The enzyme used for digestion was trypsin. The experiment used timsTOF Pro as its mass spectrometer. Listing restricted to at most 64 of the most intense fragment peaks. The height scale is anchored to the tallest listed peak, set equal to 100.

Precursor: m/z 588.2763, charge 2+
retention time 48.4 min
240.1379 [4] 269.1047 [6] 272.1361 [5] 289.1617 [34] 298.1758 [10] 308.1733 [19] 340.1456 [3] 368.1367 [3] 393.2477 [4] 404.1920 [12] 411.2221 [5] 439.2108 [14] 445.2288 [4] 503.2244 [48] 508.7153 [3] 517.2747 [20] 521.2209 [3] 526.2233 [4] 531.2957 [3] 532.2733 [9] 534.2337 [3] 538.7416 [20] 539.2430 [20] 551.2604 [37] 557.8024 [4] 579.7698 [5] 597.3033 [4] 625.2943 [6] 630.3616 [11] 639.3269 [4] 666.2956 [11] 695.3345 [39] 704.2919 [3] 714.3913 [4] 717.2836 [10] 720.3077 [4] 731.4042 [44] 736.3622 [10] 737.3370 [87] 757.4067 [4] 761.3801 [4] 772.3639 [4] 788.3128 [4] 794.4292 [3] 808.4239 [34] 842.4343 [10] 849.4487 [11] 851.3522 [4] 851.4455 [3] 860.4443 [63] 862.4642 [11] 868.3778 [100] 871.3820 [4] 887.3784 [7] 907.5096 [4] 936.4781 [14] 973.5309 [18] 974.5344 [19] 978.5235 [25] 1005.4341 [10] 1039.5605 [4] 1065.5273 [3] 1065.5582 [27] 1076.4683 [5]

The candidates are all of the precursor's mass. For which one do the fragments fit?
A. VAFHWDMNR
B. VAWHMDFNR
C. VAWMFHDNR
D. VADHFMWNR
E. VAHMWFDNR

It is E, VAHMWFDNR. The b and y ion matches total 6 for A, 8 for B, 8 for C, 6 for D and 14 for E.

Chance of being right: 0.99
Assigned peaks:
* 868.3778 = y6
* 737.3370 = y5
* 503.2244 = y7^2+
* 551.2604 = y4
* 289.1617 = y2
* 539.2430 = y8^2+ isotope
* 538.7416 = y8^2+
* 308.1733 = b3
* 439.2108 = b4
* 404.1920 = y3
* 1005.4341 = y7
* 887.3784 = b7
* 269.1047 = internal-HM
* 625.2943 = b5
* 272.1361 = y2-NH3
* 1076.4683 = y8
* 579.7698 = precursor-NH3^2+
* 720.3077 = y5-NH3
* 772.3639 = b6
* 526.2233 = internal-AHMW
* 851.3522 = y6-NH3
* 340.1456 = internal-AHM
* 534.2337 = y4-NH3